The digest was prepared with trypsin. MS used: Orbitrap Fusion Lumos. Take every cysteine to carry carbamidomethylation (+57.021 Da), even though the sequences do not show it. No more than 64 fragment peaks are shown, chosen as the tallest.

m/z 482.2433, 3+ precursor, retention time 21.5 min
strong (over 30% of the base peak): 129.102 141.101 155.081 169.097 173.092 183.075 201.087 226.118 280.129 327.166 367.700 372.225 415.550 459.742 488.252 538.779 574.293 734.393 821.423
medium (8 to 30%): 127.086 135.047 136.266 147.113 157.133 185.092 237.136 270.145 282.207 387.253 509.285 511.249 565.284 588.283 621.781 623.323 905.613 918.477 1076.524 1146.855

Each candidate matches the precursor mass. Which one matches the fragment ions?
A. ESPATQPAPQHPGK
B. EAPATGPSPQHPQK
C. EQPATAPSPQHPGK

Option: B; peptide: EAPATGPSPQHPQK.

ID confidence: 99%
Interpreted peaks:
127.086: internal GP-CO
129.102: y1-H2O+
141.101: internal AP-CO
147.113: y1+
155.081: internal GP
169.097: internal AP
173.092: a2+
183.075: b2-H2O+
185.092: internal PS
201.087: b2+
226.118: internal PQ
270.145: a3+
280.129: b3-H2O+
327.166: internal PATG
367.700: y6++
372.225: y3+
415.550: y12+++
459.742: y8++
488.252: y9++
509.285: y4+
511.249: internal PATGPS
538.779: y10++
574.293: y11++
734.393: y6+
821.423: y7+
918.477: y8+